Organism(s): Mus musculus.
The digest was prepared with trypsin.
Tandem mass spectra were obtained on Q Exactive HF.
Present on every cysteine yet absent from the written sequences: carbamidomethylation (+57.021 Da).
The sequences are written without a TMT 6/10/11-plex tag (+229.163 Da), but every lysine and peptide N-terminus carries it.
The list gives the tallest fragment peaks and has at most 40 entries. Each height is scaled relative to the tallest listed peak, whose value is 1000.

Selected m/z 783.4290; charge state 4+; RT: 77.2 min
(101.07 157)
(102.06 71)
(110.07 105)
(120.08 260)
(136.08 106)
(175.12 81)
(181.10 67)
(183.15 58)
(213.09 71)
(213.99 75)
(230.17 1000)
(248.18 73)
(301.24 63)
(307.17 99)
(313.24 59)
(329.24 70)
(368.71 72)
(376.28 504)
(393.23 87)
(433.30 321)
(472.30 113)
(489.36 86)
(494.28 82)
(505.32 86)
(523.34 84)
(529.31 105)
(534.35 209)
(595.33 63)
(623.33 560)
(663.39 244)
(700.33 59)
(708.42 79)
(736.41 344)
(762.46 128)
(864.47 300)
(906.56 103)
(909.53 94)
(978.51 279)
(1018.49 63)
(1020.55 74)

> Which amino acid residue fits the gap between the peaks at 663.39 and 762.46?
The spacing of 99.07 matches valine (V), whose residue mass is 99.07.

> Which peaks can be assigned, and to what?
101.07	imm(Q)
102.06	imm(E)
120.08	imm(F)
136.08	imm(Y)
230.17	cleaved tag
376.28	y(1)
393.23	b(1)
433.30	y(2)
494.28	b(2)
534.35	y(3)
595.33	a(3)
623.33	b(3)
663.39	y(4)
708.42	a(4)
736.41	b(4)
762.46	y(5)
864.47	b(5)
909.53	y(6)
978.51	b(6)
1020.55	y(14)++

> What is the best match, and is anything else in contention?
YTELQNLGETDEEKLFVETGK
Reliability: 99%

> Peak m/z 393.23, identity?
The signal at m/z 393.23 is annotated b(1): the first residue (Y), charge 1+.